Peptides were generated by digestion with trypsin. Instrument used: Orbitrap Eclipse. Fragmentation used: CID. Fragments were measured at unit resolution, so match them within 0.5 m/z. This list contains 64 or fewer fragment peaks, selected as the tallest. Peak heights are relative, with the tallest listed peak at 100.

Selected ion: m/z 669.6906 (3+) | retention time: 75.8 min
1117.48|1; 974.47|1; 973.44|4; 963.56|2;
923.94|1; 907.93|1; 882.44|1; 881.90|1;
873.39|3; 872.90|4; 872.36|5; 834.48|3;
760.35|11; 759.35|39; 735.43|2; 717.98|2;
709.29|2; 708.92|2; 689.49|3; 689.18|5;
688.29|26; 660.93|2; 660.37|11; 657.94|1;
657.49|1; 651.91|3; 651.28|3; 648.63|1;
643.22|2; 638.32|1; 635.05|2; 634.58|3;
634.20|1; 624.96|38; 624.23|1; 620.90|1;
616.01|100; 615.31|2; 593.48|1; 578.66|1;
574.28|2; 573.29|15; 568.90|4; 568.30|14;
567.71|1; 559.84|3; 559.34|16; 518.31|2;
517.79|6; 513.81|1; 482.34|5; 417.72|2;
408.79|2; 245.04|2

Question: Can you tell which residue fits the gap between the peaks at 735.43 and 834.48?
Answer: Gap 99.05: valine (V), residue mass 99.07.

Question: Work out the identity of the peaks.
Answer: 573.29: y5+ | 688.29: y6+ | 759.35: y7+ | 973.44: y9+ | 735.43: b4+ | 834.48: b5+ | 963.56: b6+ | 517.79: b7++ | 568.30: b8++ | 624.96: b9++ | 660.37: b10++ | 559.34: b8-H2O++ | 616.01: b9-H2O++ | 651.28: b10-H2O++ | 708.92: b11-H2O++ | 574.28: y5+ isotope | 689.18: y6+ isotope | 760.35: y7+ isotope | 974.47: y9+ isotope

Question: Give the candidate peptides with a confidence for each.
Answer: [TMTpro]-ITDTVEATLADPETAR
Probability correct: 0.99
Competing matches: none

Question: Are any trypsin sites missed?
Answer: No site was missed.

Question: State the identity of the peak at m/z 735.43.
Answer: The ion observed at m/z 735.43 is b4+. It represents the first 4 residues (ITDT), charge 1+.